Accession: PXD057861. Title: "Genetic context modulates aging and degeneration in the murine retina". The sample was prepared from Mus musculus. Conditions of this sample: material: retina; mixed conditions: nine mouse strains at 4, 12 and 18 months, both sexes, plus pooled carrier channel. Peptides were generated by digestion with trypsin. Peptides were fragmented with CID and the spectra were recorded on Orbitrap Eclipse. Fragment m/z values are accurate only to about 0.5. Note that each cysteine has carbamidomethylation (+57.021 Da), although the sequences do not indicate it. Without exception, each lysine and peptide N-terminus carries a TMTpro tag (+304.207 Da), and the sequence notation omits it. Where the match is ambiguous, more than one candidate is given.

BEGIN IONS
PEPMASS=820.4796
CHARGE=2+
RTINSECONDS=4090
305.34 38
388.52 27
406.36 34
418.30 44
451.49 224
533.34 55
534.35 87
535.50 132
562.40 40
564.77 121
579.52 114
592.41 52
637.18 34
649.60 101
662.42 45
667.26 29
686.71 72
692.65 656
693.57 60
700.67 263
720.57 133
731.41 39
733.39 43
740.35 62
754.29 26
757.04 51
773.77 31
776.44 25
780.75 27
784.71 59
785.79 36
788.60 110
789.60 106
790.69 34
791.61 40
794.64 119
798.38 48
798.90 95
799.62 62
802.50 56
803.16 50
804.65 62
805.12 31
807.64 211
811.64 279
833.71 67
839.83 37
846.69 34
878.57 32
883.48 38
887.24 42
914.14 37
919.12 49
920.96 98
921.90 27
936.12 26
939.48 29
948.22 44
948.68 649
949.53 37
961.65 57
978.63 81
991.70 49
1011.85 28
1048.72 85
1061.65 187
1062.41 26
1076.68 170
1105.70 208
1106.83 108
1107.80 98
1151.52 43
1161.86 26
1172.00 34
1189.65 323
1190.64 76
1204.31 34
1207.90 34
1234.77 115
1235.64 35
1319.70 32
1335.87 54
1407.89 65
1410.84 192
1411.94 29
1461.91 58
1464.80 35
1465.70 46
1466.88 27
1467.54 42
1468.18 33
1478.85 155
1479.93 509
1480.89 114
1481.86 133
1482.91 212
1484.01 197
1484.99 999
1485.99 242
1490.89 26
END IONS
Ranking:
1) TEGGALDLQK [high, 99%]
Precursor mass error: +0.5 ppm
Backbone bonds with an ion: 9 of 9
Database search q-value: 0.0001
Fragment assignments: 406.36: b1, 451.49: y1, 535.50: b2, 562.40: y2-NH3, 579.52: y2, 592.41: b3, 649.60: b4, 692.65: y3, 693.57: y3 iso1, 720.57: b5, 807.64: y4, 811.64: p-H2O++, 833.71: b6, 920.96: y5, 921.90: y5 iso1, 948.68: b7, 949.53: b7 iso1, 991.70: y6, 1048.72: y7, 1061.65: b8, 1105.70: y8, 1106.83: y8 iso1, 1189.65: b9, 1190.64: b9 iso1, 1234.77: y9, 1235.64: y9 iso1